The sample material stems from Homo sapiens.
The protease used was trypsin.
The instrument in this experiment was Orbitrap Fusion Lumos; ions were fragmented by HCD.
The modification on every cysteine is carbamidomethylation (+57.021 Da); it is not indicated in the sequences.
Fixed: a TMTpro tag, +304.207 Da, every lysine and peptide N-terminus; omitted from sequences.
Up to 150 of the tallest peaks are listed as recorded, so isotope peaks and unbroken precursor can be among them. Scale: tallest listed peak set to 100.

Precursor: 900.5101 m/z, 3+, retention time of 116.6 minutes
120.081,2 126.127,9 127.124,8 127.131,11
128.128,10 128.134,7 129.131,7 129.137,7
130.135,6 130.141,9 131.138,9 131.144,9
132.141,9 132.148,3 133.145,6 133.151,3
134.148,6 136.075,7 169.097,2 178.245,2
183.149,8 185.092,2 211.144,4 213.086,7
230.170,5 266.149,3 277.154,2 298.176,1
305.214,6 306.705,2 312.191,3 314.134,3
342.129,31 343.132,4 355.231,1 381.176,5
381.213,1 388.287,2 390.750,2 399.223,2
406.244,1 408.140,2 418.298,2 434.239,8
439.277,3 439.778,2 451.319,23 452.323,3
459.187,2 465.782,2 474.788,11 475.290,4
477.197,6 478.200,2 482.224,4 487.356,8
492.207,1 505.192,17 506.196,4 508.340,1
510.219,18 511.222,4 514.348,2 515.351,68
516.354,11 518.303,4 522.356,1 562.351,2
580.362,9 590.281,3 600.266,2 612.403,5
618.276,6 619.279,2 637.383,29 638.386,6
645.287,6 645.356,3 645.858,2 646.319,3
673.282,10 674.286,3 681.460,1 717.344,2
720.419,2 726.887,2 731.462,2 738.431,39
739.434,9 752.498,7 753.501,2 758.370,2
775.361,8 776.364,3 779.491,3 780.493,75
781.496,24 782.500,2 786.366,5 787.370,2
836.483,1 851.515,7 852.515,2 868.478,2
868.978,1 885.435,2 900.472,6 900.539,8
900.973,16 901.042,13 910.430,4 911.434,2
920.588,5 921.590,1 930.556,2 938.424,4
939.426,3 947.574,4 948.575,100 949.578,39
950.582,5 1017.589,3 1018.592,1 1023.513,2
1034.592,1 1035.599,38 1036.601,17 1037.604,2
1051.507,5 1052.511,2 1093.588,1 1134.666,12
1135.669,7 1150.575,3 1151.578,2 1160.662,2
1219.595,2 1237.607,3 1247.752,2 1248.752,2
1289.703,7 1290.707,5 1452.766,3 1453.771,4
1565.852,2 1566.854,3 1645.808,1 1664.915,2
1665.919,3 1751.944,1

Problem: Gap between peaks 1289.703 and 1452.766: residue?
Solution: Taking the difference yields 163.063, in agreement with tyrosine (Y), residue mass 163.063.

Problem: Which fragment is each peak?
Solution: 126.127 tag reporter, 127.124 tag reporter, 127.131 tag reporter, 128.128 tag reporter, 128.134 tag reporter, 129.131 tag reporter, 129.137 tag reporter, 130.135 tag reporter, 130.141 tag reporter, 131.138 tag reporter, 131.144 tag reporter, 132.141 tag reporter, 132.148 tag reporter, 133.145 tag reporter, 133.151 tag reporter, 134.148 tag reporter, 136.075 immonium Y, 169.097 int(PA), 183.149 int(LP-CO), 185.092 int(SP), 211.144 int(LP), 213.086 int(PD), 266.149 int(PPA), 277.154 int(YL), 298.176 int(SPI), 305.214 cleaved tag, 312.191 int(PIT), 342.129 int(PDE), 343.132 int(PDE) M+1, 381.176 int(PAPD), 399.223 int(SPIT), 408.140 int(DEY), 434.239 int(PPAPA), 451.319 y1, 452.323 y1 M+1, 465.782 y6-H2O²⁺, 474.788 y6²⁺, 475.290 y6²⁺ M+1, 487.356 a2, 505.192 int(PDEY), 506.196 int(PDEY) M+1, 510.219 int(PAPDE), 511.222 int(PAPDE) M+1, 515.351 b2, 516.354 b2 M+1, 518.303 y7²⁺, 562.351 y2-H2O, 580.362 y2, 612.403 b3, 618.276 int(PDEYL), 619.279 int(PDEYL) M+1, 637.383 y3, 638.386 y3 M+1, 673.282 int(PAPDEY), 674.286 int(PAPDEY) M+1, 717.344 int(PDEYLV), 720.419 y4-H2O, 738.431 y4, 739.434 y4 M+1, 752.498 a5, 753.501 a5 M+1, 780.493 b5, 781.496 b5 M+1, 782.500 b5 M+2, 851.515 y5, 852.515 y5 M+1, 920.588 a7, 921.590 a7 M+1, 948.575 b7, 949.578 b7 M+1, 950.582 b7 M+2, 1017.589 y7-H2O, 1018.592 y7-H2O M+1, 1035.599 y7, 1036.601 y7 M+1, 1037.604 y7 M+2, 1134.666 y8, 1135.669 y8 M+1, 1160.662 b9, 1247.752 y9, 1248.752 y9 M+1, 1289.703 b10, 1290.707 b10 M+1, 1452.766 b11, 1453.771 b11 M+1, 1565.852 b12, 1566.854 b12 M+1, 1664.915 b13, 1665.919 b13 M+1, 1751.944 b14

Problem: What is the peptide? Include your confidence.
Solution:
#1 PLPPAPAPDEYLVSPITGEK [near certain]

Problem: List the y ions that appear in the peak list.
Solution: y1, y2, y3, y4, y5, y6, y7, y8 and y9.